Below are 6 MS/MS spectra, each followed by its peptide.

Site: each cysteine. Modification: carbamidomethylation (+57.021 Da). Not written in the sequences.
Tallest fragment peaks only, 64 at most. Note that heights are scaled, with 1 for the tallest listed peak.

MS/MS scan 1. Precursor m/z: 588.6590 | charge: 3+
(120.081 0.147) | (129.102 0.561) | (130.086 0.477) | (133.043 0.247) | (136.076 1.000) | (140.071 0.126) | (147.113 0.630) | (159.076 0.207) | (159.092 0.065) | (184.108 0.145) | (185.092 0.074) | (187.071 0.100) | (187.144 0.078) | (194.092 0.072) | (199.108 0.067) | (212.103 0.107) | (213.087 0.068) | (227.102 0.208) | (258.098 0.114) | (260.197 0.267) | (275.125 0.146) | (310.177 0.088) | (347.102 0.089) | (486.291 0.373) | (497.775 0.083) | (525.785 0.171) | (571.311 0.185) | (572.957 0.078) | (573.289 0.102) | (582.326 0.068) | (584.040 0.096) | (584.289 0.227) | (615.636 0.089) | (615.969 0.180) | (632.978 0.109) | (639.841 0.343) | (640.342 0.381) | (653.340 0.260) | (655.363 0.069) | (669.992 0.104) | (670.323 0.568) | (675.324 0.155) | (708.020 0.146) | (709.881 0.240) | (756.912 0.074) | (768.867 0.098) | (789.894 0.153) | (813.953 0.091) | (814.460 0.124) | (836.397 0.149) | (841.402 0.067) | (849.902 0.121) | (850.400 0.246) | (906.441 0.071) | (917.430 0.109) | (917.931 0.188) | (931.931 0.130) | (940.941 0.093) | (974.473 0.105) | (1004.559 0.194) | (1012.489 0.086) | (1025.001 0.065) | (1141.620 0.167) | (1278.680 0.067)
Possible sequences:
1. HHLRPVYFIDPEIK - 99%
Elemental formula: C84H126N22O20
Matched intensity: 44%
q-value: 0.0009
Source protein: Cryptochrome-1 (LOC113502467, A0A7E5WHK7)
Organism: Trichoplusia ni
Observed mass: 1762.955 Da
Residues whose order the peaks leave open: L3-F8, P11-E12
Fragment assignments:
F immonium: 120.08
y1-18: 129.10
y1-17: 130.09
Y immonium: 136.08
y1: 147.11
y2: 260.20
b2: 275.13
y4: 486.29
b8^2: 525.79
b9^2: 582.33
y5-17: 584.29
b10^2: 639.84
b10^2 iso1: 640.34
y13^2: 813.95
y13^2 iso1: 814.46
b10: 1278.68

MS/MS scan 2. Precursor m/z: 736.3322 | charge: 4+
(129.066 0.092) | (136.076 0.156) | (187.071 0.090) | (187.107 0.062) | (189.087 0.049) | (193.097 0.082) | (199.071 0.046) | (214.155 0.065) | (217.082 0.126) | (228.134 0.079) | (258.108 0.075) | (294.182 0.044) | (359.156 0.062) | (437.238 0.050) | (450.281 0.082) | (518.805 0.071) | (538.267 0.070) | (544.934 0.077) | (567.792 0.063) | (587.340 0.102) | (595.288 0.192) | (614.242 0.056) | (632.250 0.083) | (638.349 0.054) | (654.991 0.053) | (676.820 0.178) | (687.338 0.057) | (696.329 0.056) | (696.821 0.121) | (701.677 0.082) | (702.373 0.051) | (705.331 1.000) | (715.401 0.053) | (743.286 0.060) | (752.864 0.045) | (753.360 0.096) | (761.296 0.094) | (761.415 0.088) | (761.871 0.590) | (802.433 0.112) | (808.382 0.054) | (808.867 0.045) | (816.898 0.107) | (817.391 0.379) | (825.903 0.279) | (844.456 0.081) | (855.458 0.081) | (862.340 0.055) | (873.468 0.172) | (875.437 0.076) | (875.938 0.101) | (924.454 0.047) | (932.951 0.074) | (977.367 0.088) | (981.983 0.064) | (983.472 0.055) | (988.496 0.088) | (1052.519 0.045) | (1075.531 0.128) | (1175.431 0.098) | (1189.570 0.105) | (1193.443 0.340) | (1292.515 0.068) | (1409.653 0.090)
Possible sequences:
1. AGETSGEETDTDVQLGYNSDASQHRFK - 99%
Elemental formula: C121H184N36O50
Matched intensity: 85%
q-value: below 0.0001
Source protein: Talin-1 isoform X1 (LOC113499982, A0A7E5W6Y1)
Organism: Trichoplusia ni
Observed mass: 2941.300 Da
Residues whose order the peaks leave open: A1-G2, S5-E7, F26-K27
Fragment assignments:
b2: 129.07
Y immonium: 136.08
internal GE: 187.07
internal TS: 189.09
internal TD-18: 199.07
internal TD: 217.08
internal VQ: 228.13
b3: 258.11
y2: 294.18
b4: 359.16
y7^2: 437.24
y3: 450.28
y9^2: 538.27
y4: 587.34
y10^2: 595.29
b7-18: 614.24
b7: 632.25
y11^2: 676.82
y12-18^2: 696.33
y12-17^2: 696.82
y12^2: 705.33
y5: 715.40
b8-18: 743.29
y13-18^2: 752.86
y13-17^2: 753.36
b8: 761.30
y13^2: 761.87
y6: 802.43
y14-18^2: 816.90
y14-17^2: 817.39
y14^2: 825.90
y7-18: 855.46
b9: 862.34
y7: 873.47
y15^2: 875.44
y15^2 iso1: 875.94
y16^2: 932.95
b10: 977.37
y17^2: 983.47
y8: 988.50
y9: 1075.53
b12-18: 1175.43
y10: 1189.57
b12: 1193.44
b13: 1292.52
y12: 1409.65

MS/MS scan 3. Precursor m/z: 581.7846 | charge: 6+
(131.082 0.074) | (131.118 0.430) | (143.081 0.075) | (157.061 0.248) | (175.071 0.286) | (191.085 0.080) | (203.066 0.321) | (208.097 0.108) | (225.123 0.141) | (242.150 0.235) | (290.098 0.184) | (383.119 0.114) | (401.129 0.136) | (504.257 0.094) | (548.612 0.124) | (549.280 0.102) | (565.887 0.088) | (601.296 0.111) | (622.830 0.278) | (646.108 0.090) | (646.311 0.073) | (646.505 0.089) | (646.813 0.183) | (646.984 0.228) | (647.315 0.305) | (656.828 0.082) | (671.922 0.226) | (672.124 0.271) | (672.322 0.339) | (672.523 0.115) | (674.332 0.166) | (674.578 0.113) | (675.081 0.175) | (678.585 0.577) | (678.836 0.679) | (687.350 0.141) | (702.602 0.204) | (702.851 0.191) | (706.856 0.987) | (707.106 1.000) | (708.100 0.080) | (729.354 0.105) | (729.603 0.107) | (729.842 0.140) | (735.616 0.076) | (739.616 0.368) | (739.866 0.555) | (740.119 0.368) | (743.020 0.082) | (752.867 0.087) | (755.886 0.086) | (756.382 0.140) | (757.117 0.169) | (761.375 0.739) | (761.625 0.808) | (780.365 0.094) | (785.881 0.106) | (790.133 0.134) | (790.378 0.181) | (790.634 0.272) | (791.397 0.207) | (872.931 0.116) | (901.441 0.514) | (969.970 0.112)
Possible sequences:
1. LQSDSMISRLQNSSHGYAHESRSHETIRMK - 90%
Elemental formula: C143H233N49O49S2
Matched intensity: 24%
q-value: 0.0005
Source protein: Transcription initiation factor TFIID subunit 3 (LOC113499289, A0A7E5W4T5)
Organism: Trichoplusia ni
Observed mass: 3484.664 Da
Residues whose order the peaks leave open: L1-Q2, S3-Q11, H19-E20, S21-K30
Fragment assignments:
b2-17: 225.12
b2: 242.15
internal SDS: 290.10
y12^3: 504.26
y15^3: 601.30
y10^2: 622.83
y16^3: 646.98
y16^3 iso1: 647.32
b12-17^2: 678.84
b12^2: 687.35
y19^3: 743.02
y12^2: 755.89
y12^2 iso1: 756.38
y13^2: 791.40
y14^2: 872.93
y15^2: 901.44
y16^2: 969.97

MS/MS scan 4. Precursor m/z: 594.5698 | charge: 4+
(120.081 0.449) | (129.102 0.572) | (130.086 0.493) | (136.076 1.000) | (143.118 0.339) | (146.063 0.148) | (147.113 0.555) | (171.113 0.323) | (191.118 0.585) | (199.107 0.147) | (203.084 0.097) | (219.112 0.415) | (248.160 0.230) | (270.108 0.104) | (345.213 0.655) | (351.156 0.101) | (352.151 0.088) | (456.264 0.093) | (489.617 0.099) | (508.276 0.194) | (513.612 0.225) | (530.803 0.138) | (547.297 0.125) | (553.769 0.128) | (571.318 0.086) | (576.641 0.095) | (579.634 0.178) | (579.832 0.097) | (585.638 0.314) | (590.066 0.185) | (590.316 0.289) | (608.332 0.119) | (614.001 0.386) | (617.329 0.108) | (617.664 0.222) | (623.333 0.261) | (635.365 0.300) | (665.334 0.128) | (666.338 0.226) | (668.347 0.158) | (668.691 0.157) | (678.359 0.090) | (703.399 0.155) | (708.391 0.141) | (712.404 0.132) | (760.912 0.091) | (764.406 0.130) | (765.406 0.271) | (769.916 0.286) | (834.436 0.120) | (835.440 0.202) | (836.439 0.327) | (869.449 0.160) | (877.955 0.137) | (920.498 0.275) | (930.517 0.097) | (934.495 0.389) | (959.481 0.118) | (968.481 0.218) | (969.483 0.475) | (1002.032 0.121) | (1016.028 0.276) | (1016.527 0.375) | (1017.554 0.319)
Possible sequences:
1. [+42.0106]-MLGQRPRFIKPGDESLYPTK - 99%
Elemental formula: C107H171N29O30S
Matched intensity: 59%
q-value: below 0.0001
Source protein: RNA helicase (LOC113505071, A0A7E5WRY1)
Organism: Trichoplusia ni
Observed mass: 2374.250 Da
Residues whose order the peaks leave open: M1-I9
Fragment assignments:
F immonium: 120.08
y1-18: 129.10
y1-17: 130.09
Y immonium: 136.08
internal LG-28: 143.12
a1: 146.06
y1: 147.11
internal LG: 171.11
internal PT: 199.11
y2: 248.16
internal PGD: 270.11
y3: 345.21
b11^3: 456.26
y4: 508.28
b13^3: 513.61
y10^2: 553.77
b9^2: 571.32
b15^3: 585.64
parent-18^4: 590.07
parent-17^4: 590.32
b16^3: 623.33
b10^2: 635.37
b12-18^2: 703.40
y6: 708.39
b12^2: 712.40
b13-18^2: 760.91
b13^2: 769.92
b14^2: 834.44
b15^2: 877.96
b16^2: 934.50
b17^2: 1016.03
b17^2 iso1: 1016.53

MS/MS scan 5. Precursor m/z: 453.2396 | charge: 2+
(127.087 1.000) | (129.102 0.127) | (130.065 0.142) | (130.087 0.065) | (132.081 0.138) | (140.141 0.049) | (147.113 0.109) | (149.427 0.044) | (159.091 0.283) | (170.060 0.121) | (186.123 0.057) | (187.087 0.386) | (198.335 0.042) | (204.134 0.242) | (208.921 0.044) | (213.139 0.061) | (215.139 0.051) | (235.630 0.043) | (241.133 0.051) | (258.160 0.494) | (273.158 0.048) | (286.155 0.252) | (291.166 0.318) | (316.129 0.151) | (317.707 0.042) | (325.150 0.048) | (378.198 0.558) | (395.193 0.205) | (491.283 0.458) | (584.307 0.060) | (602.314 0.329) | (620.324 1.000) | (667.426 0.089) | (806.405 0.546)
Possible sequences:
1. VWELSSGK - 99%
Elemental formula: C41H64N10O13
Matched intensity: 68%
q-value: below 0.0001
Source protein: WD repeat-containing protein 5 (LOC113494496, A0A7E5VKD8)
Organism: Trichoplusia ni
Observed mass: 904.465 Da
Residues whose order the peaks leave open: none
Fragment assignments:
y1-18: 129.10
y1-17: 130.09
y1: 147.11
W immonium: 159.09
y2-18: 186.12
y2: 204.13
a2: 258.16
y3-18: 273.16
b2: 286.16
y3: 291.17
internal WE: 316.13
y4: 378.20
y7-17^2: 395.19
y5: 491.28
y6-18: 602.31
y6: 620.32
y7: 806.41

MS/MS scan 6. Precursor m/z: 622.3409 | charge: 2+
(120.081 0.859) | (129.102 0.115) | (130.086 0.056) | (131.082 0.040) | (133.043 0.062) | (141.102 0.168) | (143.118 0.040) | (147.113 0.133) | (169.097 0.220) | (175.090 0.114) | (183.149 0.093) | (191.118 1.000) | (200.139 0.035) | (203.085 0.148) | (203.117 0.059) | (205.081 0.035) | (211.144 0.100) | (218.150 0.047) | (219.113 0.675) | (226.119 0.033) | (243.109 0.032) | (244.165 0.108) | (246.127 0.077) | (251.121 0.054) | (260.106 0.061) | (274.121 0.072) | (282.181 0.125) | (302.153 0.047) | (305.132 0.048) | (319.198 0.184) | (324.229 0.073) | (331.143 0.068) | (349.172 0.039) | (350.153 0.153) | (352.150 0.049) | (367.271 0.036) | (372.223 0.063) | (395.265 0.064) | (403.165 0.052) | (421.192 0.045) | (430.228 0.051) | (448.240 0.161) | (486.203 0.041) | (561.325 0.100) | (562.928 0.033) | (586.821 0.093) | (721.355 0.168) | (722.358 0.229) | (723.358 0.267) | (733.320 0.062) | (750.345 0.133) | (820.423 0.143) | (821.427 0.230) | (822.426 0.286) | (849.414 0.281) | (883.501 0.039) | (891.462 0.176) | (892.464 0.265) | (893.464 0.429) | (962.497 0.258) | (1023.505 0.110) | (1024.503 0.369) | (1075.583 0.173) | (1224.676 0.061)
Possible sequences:
1. APLLVQCLSDK - 99%
Elemental formula: C54H94N14O17S
Matched intensity: 21%
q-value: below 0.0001
Source protein: ubiquitinyl hydrolase 1 (LOC113492721, A0A7E5VD15)
Organism: Trichoplusia ni
Observed mass: 1242.667 Da
Residues whose order the peaks leave open: Q6-L8, S9-D10
Fragment assignments:
y1-18: 129.10
y1-17: 130.09
C(cam) immonium: 133.04
a2: 141.10
y1: 147.11
b2: 169.10
b3: 282.18
y3: 349.17
a4: 367.27
b4: 395.27
y10^2: 586.82
y6-17: 733.32
y6: 750.35
y7: 849.41
y8: 962.50
y9: 1075.58

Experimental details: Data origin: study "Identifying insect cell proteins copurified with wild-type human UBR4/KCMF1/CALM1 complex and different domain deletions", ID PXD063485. Sample origin: Trichoplusia ni. The sample: strain: High Five cells; material: purified recombinant human UBR4/KCMF1/CALM1 complex with copurified insect proteins; extract: HisTrap affinity and size-exclusion purification. Protein cleavage by trypsin. Which instrument and fragmentation? Orbitrap Exploris 480 and HCD.